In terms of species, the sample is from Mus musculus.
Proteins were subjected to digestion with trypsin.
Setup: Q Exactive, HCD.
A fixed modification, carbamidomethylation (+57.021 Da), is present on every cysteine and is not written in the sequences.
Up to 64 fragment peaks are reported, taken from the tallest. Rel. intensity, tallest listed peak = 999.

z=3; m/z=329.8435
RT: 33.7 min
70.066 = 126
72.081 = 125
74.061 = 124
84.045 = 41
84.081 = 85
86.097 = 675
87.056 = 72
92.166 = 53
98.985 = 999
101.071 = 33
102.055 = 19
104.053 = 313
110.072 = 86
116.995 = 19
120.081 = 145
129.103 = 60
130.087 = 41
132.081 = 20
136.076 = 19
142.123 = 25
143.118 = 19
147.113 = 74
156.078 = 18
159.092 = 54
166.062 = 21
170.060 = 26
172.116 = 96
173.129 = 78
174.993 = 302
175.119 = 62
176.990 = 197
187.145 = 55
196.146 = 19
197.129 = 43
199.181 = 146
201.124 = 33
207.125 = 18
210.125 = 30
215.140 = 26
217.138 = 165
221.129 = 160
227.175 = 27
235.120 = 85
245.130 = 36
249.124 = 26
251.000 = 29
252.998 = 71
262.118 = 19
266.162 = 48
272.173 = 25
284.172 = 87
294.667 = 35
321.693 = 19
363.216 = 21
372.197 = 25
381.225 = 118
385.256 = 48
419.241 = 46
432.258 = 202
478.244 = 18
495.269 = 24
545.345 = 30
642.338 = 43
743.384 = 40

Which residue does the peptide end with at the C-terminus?
The residue is lysine (K).

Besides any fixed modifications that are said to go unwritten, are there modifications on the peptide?
Negative.

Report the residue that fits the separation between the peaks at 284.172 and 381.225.
The spacing of 97.053 matches proline (P), whose residue mass is 97.053.

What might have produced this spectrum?
1) MLTFNPHK	99%

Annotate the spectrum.
86.097 [Imm-L/I], 104.053 [Imm-M], 217.138 [a2], 120.081 [Imm-F], 70.066 [Imm-P], 74.061 [y1²⁺], 381.225 [y3], 284.172 [y2], 110.072 [Imm-H], 84.081 [Imm-K-NH3], 147.113 [y1], 87.056 [Imm-N], 129.103 [y1-H2O], 266.162 [y2-H2O], 642.338 [y5], 130.087 [y1-NH3], 743.384 [y6], 245.130 [b2], 372.197 [y6²⁺], 495.269 [y4], 363.216 [y3-H2O], 478.244 [y4-NH3]

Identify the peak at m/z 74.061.
m/z 74.061 corresponds to y1²⁺, i.e. the last residue (K), charge 2+.

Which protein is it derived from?
Cyclin-dependent kinase 4 (Cdk4, P30285), residues 275 to 282; number of other genes with the same peptide: 1.

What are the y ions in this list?
y1, y2, y3, y4, y5 and y6.